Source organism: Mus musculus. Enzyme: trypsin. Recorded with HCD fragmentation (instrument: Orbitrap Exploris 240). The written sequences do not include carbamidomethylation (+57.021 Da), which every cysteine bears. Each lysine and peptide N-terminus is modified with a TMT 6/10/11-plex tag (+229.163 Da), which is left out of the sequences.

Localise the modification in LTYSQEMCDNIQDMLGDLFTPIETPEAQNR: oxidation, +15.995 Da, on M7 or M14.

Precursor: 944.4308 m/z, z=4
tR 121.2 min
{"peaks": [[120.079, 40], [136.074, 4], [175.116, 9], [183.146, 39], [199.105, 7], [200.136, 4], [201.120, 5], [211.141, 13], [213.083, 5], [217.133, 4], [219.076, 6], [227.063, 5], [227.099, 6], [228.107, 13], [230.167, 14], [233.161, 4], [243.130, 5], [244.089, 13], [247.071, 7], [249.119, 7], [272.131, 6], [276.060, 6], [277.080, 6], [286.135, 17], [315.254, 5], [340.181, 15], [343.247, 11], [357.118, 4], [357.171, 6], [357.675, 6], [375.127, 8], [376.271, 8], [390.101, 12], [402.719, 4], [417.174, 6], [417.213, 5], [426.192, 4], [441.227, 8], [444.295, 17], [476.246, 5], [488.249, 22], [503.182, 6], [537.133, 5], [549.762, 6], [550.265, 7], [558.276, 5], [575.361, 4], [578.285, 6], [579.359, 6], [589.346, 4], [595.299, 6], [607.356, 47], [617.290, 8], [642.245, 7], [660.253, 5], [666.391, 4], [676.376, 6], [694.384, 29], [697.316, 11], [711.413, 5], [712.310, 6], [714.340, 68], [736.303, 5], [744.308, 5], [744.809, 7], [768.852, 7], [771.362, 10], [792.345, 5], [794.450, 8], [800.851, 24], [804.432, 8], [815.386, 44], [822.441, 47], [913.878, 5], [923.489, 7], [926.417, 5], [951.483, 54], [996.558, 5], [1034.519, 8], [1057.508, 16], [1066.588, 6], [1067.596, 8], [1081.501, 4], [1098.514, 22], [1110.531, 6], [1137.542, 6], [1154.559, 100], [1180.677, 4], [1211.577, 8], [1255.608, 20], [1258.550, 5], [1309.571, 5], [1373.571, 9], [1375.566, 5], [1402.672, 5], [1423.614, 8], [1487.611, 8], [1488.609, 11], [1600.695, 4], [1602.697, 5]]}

M7, not M14, is consistent with b7 at 1098.514, b9 at 1373.571 and b10 at 1487.611. The site of modification is M7; the peptide is LTYSQEM[+15.9949]CDNIQDMLGDLFTPIETPEAQNR.

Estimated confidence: 99%
Peak labels: [(120.079, "F immonium"), (136.074, "Y immonium"), (175.116, "y1"), (183.146, "PI-CO internal"), (199.105, "TP internal"), (211.141, "PI internal"), (219.076, "DM-CO internal"), (227.099, "PE internal"), (230.167, "tag ion"), (243.130, "IE internal"), (244.089, "QD internal"), (247.071, "DM internal"), (249.119, "FT internal"), (272.131, "y2-NH3"), (276.060, "CD internal"), (277.080, "EM[+15.9949] internal"), (286.135, "LGD internal"), (315.254, "a1"), (340.181, "PIE internal"), (343.247, "b1"), (357.171, "IQD internal"), (357.675, "y6++"), (375.127, "QDM internal"), (390.101, "CDN internal"), (417.174, "DMLG internal"), (417.213, "y3"), (426.192, "PEAQ internal"), (441.227, "TPIE internal"), (444.295, "b2"), (488.249, "y4"), (503.182, "CDNI internal"), (537.133, "M[+15.9949]CDN internal"), (579.359, "a3"), (589.346, "b3-H2O"), (607.356, "b3"), (617.290, "y5"), (666.391, "a4"), (676.376, "b4-H2O"), (694.384, "b4"), (697.316, "y6-NH3"), (714.340, "y6"), (794.450, "a5"), (804.432, "b5-H2O"), (815.386, "y7"), (822.441, "b5"), (923.489, "a6"), (926.417, "y8-H2O"), (951.483, "b6"), (1034.519, "b7-CH4SO"), (1057.508, "y9"), (1098.514, "b7"), (1137.542, "y10-NH3"), (1154.559, "y10"), (1255.608, "y11"), (1258.550, "b8"), (1309.571, "b9-CH4SO"), (1373.571, "b9"), (1402.672, "y12"), (1423.614, "b10-CH4SO"), (1487.611, "b10"), (1488.609, "b10 isotope"), (1600.695, "b11")]